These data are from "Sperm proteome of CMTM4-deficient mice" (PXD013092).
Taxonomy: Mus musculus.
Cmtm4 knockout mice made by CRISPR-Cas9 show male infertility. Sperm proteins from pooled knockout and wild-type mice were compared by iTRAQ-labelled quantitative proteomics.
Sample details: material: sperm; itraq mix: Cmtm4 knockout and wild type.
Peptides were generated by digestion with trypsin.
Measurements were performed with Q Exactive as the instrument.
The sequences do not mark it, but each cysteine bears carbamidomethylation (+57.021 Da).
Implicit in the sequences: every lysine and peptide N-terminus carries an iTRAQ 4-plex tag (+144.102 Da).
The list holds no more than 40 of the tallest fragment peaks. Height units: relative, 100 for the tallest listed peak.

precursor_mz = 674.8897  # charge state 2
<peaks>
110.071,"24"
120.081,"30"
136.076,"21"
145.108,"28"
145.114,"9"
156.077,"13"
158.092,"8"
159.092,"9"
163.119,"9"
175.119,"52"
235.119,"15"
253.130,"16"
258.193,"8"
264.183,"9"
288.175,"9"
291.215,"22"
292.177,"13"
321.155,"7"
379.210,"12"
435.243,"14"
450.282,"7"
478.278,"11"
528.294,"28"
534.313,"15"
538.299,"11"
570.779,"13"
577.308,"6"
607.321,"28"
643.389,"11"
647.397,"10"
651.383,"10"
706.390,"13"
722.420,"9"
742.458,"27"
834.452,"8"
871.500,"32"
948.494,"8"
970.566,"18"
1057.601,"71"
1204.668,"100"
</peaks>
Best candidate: FSVEVQNLLR - 99%
PTMs: only the fixed ones
Calculated mass: 1347.7632 Da
Mass error: +1.2 ppm
Matched intensity: 51%
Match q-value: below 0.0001
Protein match: Adhesion G protein-coupled receptor E5 (Adgre5, Q9Z0M6)
Species: Mus musculus
Measured neutral mass: 1347.765 Da
Order not shown by the fragments: none
Peak assignments:
y1 175.119
y5 643.389
y6 742.458
y7 871.500
y8 970.566
y9 1057.601
b1 292.177
b2 379.210
b3 478.278
b4 607.321
b5 706.390
b6 834.452
b7 948.494
y1-NH3 158.092
a1 264.183
a3 450.282
imm F 120.081
cleaved tag 145.108